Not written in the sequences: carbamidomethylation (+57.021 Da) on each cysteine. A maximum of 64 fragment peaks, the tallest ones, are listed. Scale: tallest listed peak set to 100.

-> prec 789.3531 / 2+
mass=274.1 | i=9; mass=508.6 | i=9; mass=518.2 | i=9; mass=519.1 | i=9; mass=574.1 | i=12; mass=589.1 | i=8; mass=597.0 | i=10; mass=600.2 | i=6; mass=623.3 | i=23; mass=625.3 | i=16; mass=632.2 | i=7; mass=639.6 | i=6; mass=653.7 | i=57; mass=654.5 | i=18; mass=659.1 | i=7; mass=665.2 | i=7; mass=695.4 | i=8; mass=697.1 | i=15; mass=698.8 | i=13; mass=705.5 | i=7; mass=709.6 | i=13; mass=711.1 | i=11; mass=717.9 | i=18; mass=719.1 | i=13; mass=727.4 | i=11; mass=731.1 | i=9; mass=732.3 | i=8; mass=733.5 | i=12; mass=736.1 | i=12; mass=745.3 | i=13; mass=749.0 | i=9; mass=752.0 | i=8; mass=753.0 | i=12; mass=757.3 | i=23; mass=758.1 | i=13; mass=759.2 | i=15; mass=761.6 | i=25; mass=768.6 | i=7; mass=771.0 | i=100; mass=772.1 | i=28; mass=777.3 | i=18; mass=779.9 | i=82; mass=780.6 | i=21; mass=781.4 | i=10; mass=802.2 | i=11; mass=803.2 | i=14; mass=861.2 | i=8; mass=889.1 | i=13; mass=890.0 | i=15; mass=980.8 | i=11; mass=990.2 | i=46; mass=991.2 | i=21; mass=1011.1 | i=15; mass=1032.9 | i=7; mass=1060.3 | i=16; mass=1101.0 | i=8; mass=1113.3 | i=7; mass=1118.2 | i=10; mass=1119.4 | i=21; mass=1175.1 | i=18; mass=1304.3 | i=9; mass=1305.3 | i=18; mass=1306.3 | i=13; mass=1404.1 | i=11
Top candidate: AAEGMQTSHFDEVR
Reliability: 0.99
Molecular formula: C65H100N20O24S; Monoisotopic mass: 1576.6940 Da; Bond coverage: 10 of 13; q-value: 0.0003; From protein: Phenylalanine ammonia-lyase (KP509_35G045000, A0A8T2QGH7); Residues: 47-60; Neutral mass: 1576.692 Da; Stretches of unproven order: A1-E3, V13-R14
Annotated peaks: y2 = 274.1; y4 = 518.2; y5 = 665.2; y6 = 802.2; y7 = 889.1; y8 = 990.2; y9 = 1118.2; y10++ = 625.3; y11++ = 653.7; b10 = 1060.3; b11 = 1175.1; b12 = 1304.3; b8-NH3 = 759.2; precursor-H2O++ = 779.9; y8 isotope = 991.2

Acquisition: The sample comes from Ceratopteris richardii. Recorded for this sample: run type: fraction series; material: frond extract; extract: native extract, size exclusion chromatography. Proteolysis was carried out with trypsin. The instrument was Orbitrap Fusion. Fragment m/z values are accurate only to about 0.5.